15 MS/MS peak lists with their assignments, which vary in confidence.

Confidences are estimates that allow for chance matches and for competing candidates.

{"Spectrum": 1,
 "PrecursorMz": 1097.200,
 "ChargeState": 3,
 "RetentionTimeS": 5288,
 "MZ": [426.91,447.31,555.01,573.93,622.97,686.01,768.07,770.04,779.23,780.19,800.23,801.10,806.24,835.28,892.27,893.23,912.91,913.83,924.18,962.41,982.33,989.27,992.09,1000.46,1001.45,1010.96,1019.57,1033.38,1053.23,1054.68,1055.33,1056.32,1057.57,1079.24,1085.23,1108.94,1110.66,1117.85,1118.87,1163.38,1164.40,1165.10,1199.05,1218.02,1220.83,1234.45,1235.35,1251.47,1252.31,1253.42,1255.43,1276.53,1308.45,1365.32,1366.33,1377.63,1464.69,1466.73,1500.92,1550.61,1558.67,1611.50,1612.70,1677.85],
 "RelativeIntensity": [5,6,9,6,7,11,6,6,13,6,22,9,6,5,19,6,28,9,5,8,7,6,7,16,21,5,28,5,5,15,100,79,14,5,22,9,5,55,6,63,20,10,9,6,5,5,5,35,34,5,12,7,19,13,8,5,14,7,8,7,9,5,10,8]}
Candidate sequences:
- [+229.1629]-NC[+57.0215]FQLYPVGGPSQFSTIYSLNMEHNR at M+1: 99%
Fragment assignments: 555.01 y4, 686.01 y5, 800.23 y6, 1000.46 y8, 1163.38 y9, 1276.53 y10, 1377.63 y11, 1611.50 y13, 806.24 y13^2, 962.41 y16^2, 1019.57 y18^2, 1117.85 y20^2, 1199.05 y21^2, 1255.43 y22^2, 779.23 b4, 892.27 b5, 1055.33 b6, 1251.47 b8, 1308.45 b9, 1365.32 b10, 1677.85 b13, 912.91 b14^2, 1500.92 b24^2, 1234.45 b8-17, 1054.68 b17-18^2, 1108.94 y20-17^2 or y20-18^2, 1464.69 y12 or y25-17^2, 780.19 b4 isotope, 801.10 y6 isotope, 893.23 b5 isotope, 1056.32 b6 isotope, 1164.40 y9 isotope, 1235.35 b8-17 isotope, 1252.31 b8 isotope, 1366.33 b10 isotope

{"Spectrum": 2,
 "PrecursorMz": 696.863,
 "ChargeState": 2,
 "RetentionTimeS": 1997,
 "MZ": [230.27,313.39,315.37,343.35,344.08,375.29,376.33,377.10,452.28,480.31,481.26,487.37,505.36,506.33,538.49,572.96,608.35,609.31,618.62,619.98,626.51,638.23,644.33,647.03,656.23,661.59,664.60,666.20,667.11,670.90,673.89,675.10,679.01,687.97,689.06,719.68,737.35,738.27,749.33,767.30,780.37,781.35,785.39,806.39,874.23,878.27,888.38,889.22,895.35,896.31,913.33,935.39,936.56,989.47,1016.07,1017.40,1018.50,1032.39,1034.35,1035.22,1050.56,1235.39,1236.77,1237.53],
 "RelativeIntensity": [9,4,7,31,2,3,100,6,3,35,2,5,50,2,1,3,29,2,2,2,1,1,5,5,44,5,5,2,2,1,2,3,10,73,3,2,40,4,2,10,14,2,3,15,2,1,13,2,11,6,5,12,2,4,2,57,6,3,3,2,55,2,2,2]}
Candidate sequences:
- [+229.1629]-LHQEC[+47.9847]EK[+229.1629]: 90%
Fragment assignments: 376.33 y1, 505.36 y2, 656.23 y3, 785.39 y4, 913.33 y5, 1050.56 y6, 343.35 b1, 480.31 b2, 608.35 b3, 737.35 b4, 888.38 b5, 1017.40 b6, 487.37 y2-18, 767.30 y4-18, 895.35 y5-18, 1032.39 y6-18, 315.37 a1, 452.28 a2, 989.47 a6, 687.97 precursor-18^2, 481.26 b2 isotope, 506.33 y2 isotope, 609.31 b3 isotope, 738.27 b4 isotope, 889.22 b5 isotope, 1018.50 b6 isotope

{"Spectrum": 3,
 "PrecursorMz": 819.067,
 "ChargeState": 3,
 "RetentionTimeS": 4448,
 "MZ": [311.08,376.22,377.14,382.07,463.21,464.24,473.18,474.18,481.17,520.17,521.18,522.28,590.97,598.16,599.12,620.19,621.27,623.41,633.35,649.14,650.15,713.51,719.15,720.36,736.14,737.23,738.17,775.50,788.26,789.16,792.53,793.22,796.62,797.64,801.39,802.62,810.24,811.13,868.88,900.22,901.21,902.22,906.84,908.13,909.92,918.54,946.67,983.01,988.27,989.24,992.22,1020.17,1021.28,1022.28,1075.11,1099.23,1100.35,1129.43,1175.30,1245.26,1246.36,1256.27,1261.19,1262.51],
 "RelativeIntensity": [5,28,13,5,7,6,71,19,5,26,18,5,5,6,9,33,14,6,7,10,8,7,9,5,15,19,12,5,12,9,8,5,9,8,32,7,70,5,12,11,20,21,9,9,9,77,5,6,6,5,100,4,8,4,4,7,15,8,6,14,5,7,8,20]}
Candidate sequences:
- [+229.1629]-W[+31.9898]NSPAEEGLSDC[+57.0215]EVFPK[+229.1629]: 70%
- none of these: 30%
Fragment assignments: 376.22 y1, 473.18 y2, 620.19 y3, 719.15 y4, 649.14 b3, 1245.26 b9, 623.41 b9^2, 868.88 b13^2, 918.54 b14^2, 992.22 b15^2, 983.01 b15-18^2, 474.18 y2 isotope, 1246.36 b9 isotope

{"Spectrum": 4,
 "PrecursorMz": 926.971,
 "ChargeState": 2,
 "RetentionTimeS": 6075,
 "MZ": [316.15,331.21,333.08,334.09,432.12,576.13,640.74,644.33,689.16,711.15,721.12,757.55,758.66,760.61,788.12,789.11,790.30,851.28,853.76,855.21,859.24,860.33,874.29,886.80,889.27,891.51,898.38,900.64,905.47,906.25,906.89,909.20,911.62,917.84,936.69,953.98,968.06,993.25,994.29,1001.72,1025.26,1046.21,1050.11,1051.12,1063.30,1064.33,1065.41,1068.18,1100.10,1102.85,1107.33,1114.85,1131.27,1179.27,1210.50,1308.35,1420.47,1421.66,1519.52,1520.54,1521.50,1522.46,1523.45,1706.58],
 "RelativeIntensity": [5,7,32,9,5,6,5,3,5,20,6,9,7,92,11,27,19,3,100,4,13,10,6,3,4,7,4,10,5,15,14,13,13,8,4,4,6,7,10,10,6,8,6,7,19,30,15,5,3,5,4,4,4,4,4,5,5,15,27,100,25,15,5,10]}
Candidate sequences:
- [+229.1629]-TPSSSVAGFDELVWQ at M+1: 99%
Fragment assignments: 333.08 y2, 432.12 y3, 789.11 y6, 993.25 y8, 1064.33 y9, 1521.50 y14, 689.16 b5, 788.12 b6, 859.24 b7, 1063.30 b9, 1420.47 b12, 1519.52 b13, 1046.21 y9-18, 898.38 b8-18, 1065.41 y9 isotope, 1522.46 y14 isotope

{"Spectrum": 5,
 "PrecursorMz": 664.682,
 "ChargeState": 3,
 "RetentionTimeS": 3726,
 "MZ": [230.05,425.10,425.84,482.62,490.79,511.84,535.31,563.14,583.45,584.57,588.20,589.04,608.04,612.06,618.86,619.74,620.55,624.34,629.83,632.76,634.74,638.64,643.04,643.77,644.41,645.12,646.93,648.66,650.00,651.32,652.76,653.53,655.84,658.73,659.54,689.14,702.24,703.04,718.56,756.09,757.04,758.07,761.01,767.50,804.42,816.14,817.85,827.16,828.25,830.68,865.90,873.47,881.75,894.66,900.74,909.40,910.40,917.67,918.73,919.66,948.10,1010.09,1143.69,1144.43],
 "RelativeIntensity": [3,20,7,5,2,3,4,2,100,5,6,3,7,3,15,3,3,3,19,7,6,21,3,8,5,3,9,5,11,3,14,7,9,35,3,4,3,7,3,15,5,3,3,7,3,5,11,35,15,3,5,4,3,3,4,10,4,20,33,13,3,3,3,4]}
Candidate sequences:
- [+229.1629]-QTAASAGLVDAPAPSAASR + a sodium ion in place of a proton (+21.982 Da) (site open): 90%
Fragment assignments: 588.20 y6, 827.16 y9, 652.76 y14^2, 767.50 y17^2, 817.85 y18^2, 583.45 b10^2, 618.86 b11^2, 703.04 b13^2, 909.40 b18^2, 658.73 precursor-18^3, 828.25 y9 isotope

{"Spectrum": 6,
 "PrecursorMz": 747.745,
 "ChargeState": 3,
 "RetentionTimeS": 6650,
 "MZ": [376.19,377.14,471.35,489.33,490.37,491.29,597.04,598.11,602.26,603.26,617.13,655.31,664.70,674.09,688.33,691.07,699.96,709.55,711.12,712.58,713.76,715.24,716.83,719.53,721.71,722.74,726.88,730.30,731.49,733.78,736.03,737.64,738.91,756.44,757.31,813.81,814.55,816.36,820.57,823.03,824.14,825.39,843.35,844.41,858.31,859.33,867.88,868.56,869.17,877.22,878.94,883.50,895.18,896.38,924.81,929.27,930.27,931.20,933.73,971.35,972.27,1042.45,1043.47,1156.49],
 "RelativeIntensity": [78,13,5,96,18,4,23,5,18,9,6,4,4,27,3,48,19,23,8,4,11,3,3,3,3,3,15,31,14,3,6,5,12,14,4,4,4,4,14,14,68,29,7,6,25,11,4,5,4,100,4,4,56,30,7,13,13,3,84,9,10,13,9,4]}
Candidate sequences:
- [+229.1629]-SC[+47.9847]ENLAPFSTALQLLK[+229.1629]: 85%
- none of these: 15%
Fragment assignments: 376.19 y1, 489.33 y2, 602.26 y3, 730.30 y4, 843.35 y5, 674.09 y10^2, 709.55 y11^2, 823.03 y13^2, 597.04 b3, 711.12 b4, 824.14 b5, 895.18 b6, 699.96 b11^2, 756.44 b12^2, 820.57 b13^2, 933.73 b15^2, 825.39 y5-18, 877.22 b14^2 or b6-18, 377.14 y1 isotope, 490.37 y2 isotope, 598.11 b3 isotope, 603.26 y3 isotope, 731.49 y4 isotope, 896.38 b6 isotope

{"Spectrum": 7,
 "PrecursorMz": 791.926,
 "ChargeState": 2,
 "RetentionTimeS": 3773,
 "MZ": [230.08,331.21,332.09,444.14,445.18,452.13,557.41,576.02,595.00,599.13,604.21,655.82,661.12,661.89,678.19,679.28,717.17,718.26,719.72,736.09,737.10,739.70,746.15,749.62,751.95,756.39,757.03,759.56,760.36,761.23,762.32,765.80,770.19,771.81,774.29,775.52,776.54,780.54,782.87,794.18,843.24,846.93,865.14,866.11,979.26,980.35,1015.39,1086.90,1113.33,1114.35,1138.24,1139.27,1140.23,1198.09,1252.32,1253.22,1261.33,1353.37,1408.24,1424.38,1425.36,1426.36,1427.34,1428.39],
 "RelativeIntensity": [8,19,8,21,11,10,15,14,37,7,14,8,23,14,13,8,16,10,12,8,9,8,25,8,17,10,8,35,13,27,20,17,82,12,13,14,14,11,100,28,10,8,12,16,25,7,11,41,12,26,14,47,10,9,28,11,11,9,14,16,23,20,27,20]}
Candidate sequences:
- [+229.1629]-TLC[+57.0215]GQPQVFFR at M+1: 80%
- [+229.1629]-TLC[+57.0215]GQPQ[+0.9840]VFFR: 10%
- [+229.1629]-TLC[+57.0215]GQ[+0.9840]PQVFFR: 5%
Either deamidation, or the instrument picked a heavier isotope.
Fragment assignments for the leading candidate: 1138.24 y9, 331.21 b1, 444.14 b2, 604.21 b3, 661.12 b4, 1113.33 b8, 452.13 y3-17, 576.02 a3

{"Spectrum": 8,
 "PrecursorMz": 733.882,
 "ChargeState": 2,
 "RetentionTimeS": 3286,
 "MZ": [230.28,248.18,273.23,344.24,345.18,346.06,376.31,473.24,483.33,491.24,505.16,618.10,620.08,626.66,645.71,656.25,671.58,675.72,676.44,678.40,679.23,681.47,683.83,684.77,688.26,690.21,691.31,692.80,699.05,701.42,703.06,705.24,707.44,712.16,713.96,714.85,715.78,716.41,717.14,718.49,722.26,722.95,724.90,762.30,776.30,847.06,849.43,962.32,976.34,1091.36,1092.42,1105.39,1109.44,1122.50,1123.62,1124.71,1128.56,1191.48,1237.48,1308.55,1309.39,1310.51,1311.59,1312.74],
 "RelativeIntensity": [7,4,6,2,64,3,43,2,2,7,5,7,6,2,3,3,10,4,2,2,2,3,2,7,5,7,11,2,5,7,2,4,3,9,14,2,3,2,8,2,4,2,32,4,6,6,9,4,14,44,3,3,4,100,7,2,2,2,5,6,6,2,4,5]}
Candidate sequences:
- [+229.1629]-N[+0.9840]C[+57.0215]LSAAEDK[+229.1629]: 99%
Fragment assignments: 376.31 y1, 491.24 y2, 620.08 y3, 691.31 y4, 762.30 y5, 849.43 y6, 962.32 y7, 1122.50 y8, 345.18 b1, 505.16 b2, 618.10 b3, 705.24 b4, 776.30 b5, 976.34 b7, 1091.36 b8, 473.24 y2-18, 1105.39 y8-17, 688.26 b4-17, 724.90 precursor-18^2, 1092.42 b8 isotope, 1123.62 y8 isotope

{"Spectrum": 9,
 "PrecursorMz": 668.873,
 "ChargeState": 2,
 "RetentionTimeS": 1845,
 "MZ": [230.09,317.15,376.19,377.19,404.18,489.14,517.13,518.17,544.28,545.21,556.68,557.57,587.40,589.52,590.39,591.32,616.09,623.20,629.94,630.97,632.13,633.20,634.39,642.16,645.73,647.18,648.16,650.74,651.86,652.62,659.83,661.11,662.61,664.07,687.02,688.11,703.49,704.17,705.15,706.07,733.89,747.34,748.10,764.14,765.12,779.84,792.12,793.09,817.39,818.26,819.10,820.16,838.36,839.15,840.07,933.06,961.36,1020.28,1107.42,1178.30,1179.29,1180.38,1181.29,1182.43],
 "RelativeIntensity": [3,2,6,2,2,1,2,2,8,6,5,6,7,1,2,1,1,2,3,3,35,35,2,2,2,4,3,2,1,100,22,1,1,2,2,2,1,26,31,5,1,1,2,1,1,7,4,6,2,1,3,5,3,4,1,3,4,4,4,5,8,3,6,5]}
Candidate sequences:
- [+229.1629]-SSLDC[+57.0215]PAK[+229.1629] at M+1: 98%
Fragment assignments: 544.28 y3, 704.17 y4, 819.10 y5, 404.18 b2, 517.13 b3, 632.13 b4, 792.12 b5

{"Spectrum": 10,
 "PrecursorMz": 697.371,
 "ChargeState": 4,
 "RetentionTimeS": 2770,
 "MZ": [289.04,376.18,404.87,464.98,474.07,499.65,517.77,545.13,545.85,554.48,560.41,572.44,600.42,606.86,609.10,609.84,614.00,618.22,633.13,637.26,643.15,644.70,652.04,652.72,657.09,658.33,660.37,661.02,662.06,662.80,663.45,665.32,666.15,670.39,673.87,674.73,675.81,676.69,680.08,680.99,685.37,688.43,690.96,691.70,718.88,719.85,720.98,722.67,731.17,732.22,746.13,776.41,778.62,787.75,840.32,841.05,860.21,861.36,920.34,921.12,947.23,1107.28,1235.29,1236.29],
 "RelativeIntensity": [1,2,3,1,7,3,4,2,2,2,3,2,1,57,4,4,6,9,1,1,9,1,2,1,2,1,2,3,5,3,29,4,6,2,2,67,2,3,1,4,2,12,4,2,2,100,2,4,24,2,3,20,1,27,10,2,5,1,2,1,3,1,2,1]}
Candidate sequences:
- [+229.1629]-N[+0.9840]TNDANSC[+57.0215]QIIIPQNQVNRK[+229.1629]: 50%
- [+229.1629]-NTN[+0.9840]DANSC[+57.0215]QIIIPQNQVNRK[+229.1629]: 45%
The doubt is over which residue is modified.
Fragment assignments for the leading candidate: 606.86 y8^2, 663.45 y9^2, 719.85 y10^2, 776.41 y11^2, 840.32 y12^2, 643.15 y14^3, 560.41 b3, 860.21 b6, 947.23 b7, 618.22 b9^2, 674.73 b10^2, 731.17 b11^2, 787.75 b12^2, 861.36 b6 isotope

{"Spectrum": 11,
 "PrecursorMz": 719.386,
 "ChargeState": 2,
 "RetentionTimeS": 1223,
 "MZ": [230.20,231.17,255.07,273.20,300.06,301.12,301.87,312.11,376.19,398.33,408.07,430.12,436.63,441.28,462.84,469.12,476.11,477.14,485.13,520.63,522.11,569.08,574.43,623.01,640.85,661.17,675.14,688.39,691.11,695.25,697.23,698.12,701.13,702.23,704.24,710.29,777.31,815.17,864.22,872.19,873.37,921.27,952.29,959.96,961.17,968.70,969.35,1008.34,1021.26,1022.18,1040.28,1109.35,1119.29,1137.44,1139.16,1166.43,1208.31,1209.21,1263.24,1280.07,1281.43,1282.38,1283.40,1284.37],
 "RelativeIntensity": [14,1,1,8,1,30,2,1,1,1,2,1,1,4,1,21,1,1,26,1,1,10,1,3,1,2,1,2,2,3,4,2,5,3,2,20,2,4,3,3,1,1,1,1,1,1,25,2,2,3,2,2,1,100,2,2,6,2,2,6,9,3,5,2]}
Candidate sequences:
- [+229.1629]-APAPGPGSGSTGPR: 99%
Fragment assignments: 815.17 y9, 872.19 y10, 969.35 y11, 485.13 y11^2, 1040.28 y12, 1137.44 y13, 569.08 y13^2, 301.12 b1, 469.12 b3, 623.01 b5, 864.22 b8, 1166.43 b12, 701.13 y8-17, 1022.18 y12-18, 273.20 a1, 441.28 a3, 710.29 precursor-18^2, 873.37 y10 isotope

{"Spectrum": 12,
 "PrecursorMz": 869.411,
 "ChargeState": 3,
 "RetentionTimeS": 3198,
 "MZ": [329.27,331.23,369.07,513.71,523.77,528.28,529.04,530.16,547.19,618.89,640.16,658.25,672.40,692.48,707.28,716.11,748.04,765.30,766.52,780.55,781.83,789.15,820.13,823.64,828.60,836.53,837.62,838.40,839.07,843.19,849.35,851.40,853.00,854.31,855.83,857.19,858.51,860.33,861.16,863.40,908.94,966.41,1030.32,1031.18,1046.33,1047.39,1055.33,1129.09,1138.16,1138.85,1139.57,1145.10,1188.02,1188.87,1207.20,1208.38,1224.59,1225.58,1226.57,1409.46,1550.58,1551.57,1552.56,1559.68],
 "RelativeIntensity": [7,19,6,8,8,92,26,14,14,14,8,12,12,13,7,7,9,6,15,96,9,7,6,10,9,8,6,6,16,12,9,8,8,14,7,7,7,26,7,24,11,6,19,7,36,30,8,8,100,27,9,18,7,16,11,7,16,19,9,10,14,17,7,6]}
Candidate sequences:
- [+229.1629]-SPSRPVSDC[+57.0215]QSEPC[+57.0215]LETDVGR at M+1: 99%
Fragment assignments: 331.23 y3, 547.19 y5, 789.15 y7, 1046.33 y9, 523.77 y9^2, 1550.58 y13, 1145.10 y20^2, 329.27 b4^2, 1055.33 b8, 528.28 b8^2, 672.40 b10^2, 716.11 b11^2, 1559.68 b12, 780.55 b12^2, 908.94 b14^2, 1030.32 b16^2, 1138.16 b18^2, 1188.02 b19^2, 658.25 y6-18, 640.16 b4-17, 836.53 b6-17, 1129.09 b18-18^2, 1207.20 b20-18^2, 863.40 precursor-18^3, 1047.39 y9 isotope, 1551.57 y13 isotope

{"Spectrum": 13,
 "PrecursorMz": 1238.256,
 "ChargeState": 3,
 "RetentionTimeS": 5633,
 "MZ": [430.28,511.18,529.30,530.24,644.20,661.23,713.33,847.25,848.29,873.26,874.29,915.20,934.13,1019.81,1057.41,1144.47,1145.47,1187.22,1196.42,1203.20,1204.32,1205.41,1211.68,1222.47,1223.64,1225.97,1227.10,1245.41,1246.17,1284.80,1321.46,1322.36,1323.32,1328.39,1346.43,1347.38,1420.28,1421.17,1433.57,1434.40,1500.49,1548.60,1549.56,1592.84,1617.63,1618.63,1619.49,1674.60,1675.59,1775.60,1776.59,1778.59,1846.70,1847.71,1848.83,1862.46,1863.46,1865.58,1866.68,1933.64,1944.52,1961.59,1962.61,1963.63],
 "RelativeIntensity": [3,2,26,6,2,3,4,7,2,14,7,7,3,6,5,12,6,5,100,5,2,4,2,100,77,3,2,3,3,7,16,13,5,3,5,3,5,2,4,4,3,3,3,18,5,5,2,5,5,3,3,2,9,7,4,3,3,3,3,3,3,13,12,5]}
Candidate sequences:
- [+229.1629]-VTVPSC[+57.0215]PSSPC[+57.0215]SSVTASTENLVPDYWIDGSNR at M+1: 95%
Fragment assignments: 661.23 y6, 847.25 y7, 1222.47 y10, 1321.46 y11, 1548.60 y13, 1778.59 y15, 1865.58 y16, 1420.28 y26^2, 430.28 b2, 529.30 b3, 713.33 b5, 873.26 b6, 1057.41 b8, 1144.47 b9, 1674.60 b14, 1775.60 b15, 1846.70 b16, 1933.64 b17, 1196.42 b21^2, 1245.41 b22^2, 644.20 y6-17, 1205.41 y10-17, 511.18 b3-18, 530.24 b3 isotope, 848.29 y7 isotope, 874.29 b6 isotope, 1145.47 b9 isotope, 1223.64 y10 isotope, 1322.36 y11 isotope, 1549.56 y13 isotope, 1675.59 b14 isotope, 1776.59 b15 isotope, 1866.68 y16 isotope

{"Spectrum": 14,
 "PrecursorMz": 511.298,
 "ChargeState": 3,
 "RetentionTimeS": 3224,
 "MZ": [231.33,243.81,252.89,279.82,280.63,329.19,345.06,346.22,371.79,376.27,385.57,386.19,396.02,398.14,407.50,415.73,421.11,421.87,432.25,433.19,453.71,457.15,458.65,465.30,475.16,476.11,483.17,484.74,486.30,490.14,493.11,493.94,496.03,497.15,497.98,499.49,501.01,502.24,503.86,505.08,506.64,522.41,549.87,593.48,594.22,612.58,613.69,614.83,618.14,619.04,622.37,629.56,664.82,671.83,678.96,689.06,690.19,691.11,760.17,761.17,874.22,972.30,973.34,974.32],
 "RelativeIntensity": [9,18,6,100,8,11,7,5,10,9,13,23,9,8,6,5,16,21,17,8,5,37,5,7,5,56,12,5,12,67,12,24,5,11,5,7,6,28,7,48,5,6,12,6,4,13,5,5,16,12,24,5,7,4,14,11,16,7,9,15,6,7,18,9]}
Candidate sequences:
- [+229.1629]-RLITGAADSELR at M+1: 85%
- none of these: 15%
Fragment assignments: 690.19 y6, 761.17 y7, 386.19 b1, 385.57 b5^2, 421.11 b6^2, 457.15 b7^2, 622.37 b10^2, 678.96 b11^2, 594.22 b3-18, 505.08 precursor-18^3, 691.11 y6 isotope

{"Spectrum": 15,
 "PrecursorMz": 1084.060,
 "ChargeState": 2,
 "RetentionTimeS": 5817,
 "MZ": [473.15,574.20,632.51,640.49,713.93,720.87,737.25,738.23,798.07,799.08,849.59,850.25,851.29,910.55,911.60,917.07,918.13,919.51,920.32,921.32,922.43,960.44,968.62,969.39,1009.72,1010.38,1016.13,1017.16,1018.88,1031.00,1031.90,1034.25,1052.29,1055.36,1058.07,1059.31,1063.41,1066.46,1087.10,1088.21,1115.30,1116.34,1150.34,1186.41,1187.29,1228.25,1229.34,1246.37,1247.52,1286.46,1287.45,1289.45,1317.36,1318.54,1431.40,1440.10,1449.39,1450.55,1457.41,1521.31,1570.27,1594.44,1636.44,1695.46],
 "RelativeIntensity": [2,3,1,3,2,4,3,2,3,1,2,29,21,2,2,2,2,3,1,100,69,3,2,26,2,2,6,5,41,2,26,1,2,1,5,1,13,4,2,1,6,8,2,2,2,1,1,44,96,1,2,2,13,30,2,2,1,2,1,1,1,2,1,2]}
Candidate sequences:
- [+229.1629]-GSVTYIAPPGNYDASDVVL: 99%
Fragment assignments: 1052.29 y10, 1246.37 y12, 1317.36 y13, 473.15 b3, 574.20 b4, 737.25 b5, 850.25 b6, 921.32 b7, 1115.30 b9, 1286.46 b11, 738.23 b5 isotope, 922.43 b7 isotope

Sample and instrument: Species sampled: Mus musculus. Proteins were proteolysed with trypsin. Spectra were acquired by CID fragmentation. Expect fragment mass errors of up to 0.5 m/z.